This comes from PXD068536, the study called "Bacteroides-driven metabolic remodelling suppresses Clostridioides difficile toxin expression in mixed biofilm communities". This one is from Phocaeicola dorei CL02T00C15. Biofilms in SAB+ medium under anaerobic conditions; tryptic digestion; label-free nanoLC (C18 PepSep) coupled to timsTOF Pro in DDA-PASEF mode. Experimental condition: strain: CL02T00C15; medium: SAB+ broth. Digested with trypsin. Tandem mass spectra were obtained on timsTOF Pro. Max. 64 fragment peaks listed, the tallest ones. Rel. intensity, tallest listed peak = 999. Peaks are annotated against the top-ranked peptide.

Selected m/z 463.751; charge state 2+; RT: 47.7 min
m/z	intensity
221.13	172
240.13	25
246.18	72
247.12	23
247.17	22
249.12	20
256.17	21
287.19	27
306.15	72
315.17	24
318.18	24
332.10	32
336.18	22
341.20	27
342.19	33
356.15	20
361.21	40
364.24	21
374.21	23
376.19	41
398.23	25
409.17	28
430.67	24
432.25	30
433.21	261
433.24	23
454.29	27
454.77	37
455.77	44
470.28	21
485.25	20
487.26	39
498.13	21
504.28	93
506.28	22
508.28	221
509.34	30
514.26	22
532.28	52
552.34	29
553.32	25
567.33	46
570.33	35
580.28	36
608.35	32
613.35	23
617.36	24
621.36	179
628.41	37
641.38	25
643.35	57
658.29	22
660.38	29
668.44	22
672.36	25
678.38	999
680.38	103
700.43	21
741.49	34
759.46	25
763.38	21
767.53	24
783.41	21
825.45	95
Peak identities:
  246.18 y2 +VK
  361.21 y3 +D
  621.36 y5 +FL
  306.15 b3 +FAS
Putative peptide: FASFLDVK (prob. 0.85)
Modifications: none
Formula: C45H67N9O12
Monoisotopic mass: 925.4909 Da
Intensity explained: 10%
Neutral mass: 925.487 Da